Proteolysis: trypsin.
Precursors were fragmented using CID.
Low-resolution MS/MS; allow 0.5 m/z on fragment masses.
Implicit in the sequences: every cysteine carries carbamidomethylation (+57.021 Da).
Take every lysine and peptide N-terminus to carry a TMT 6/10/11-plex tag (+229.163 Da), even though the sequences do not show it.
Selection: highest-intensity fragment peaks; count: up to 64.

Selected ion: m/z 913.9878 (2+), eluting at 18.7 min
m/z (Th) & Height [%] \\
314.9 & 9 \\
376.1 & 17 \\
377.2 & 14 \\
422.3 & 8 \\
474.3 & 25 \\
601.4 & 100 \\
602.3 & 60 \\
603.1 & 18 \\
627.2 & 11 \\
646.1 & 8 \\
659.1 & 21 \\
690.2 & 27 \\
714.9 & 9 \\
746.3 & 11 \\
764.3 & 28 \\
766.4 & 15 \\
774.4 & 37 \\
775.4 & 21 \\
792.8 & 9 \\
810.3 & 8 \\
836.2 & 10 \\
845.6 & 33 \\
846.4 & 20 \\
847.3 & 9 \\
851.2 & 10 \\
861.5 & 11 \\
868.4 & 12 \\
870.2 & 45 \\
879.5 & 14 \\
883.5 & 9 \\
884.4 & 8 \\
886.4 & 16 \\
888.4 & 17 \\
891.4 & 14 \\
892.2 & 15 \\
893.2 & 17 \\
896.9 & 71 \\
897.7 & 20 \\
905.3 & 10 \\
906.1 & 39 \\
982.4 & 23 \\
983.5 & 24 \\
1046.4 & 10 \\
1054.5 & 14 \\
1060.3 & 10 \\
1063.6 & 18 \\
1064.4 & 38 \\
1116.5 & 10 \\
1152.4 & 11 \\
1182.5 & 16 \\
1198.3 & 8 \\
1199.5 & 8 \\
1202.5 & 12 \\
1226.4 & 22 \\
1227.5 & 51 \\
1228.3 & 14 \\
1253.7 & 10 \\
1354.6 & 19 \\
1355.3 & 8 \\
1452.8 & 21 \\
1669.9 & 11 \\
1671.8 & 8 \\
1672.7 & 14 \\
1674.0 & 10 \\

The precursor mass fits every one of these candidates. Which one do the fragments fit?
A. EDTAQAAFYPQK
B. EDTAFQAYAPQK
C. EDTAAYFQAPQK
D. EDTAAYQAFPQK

A, peptide EDTAQAAFYPQK. The number of matched b and y ions is 11 for A, 7 for B, 6 for C and 6 for D.

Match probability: 99%
Peak annotations: 376.1 [y1], 474.3 [b2], 601.4 [y3], 646.1 [b4], 746.3 [a5 or y4-18], 764.3 [y4], 774.4 [b5], 775.4 [b5 isotope], 845.6 [b6], 982.4 [y6], 1046.4 [b8-17], 1063.6 [b8], 1226.4 [b9]